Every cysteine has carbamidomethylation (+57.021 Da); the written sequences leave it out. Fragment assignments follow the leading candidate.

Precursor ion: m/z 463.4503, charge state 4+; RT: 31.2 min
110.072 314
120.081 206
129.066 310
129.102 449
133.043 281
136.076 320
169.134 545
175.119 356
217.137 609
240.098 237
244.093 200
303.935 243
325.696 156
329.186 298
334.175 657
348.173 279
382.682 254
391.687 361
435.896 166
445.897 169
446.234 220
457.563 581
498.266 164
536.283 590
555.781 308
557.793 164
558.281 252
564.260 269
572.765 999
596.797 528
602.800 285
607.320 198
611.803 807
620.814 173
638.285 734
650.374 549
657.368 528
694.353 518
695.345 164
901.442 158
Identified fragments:
* 175.119 = y1
* 695.345 = y6
* 348.173 = y6(2+)
* 391.687 = y7(2+)
* 564.260 = y15(3+)
* 382.682 = y7-H2O(2+)
* 133.043 = a1
* 120.081 = F immonium
Top hit: CEECGKGFTSASSFQR
Probability: 0.90
Mods: only the fixed ones | Chemical formula: C75H115N23O28S2 | Theoretical neutral mass: 1849.7723 Da | Error: -0.1 ppm | Matched intensity: 15% | Bond coverage: 4 of 15 | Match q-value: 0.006 | Protein match: Zinc finger protein 111 (Zfp111, Q9R164) | Position in protein: 351-366 | Protein's organism: Mus musculus | Stretches of unproven order: E2-T9, A11-Q15

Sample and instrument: Organism: Mus musculus. MTBE/MeOH/NH4Cl extraction; protein pellet lysed in urea, reduced, alkylated, trypsin digested, C18 desalted; nanoLC Q Exactive HF-X, DDA, positive mode. The sample: genotype: wild type; health: healthy. The enzyme used for digestion was trypsin. Fragmentation by HCD; spectra measured on Q Exactive HF-X.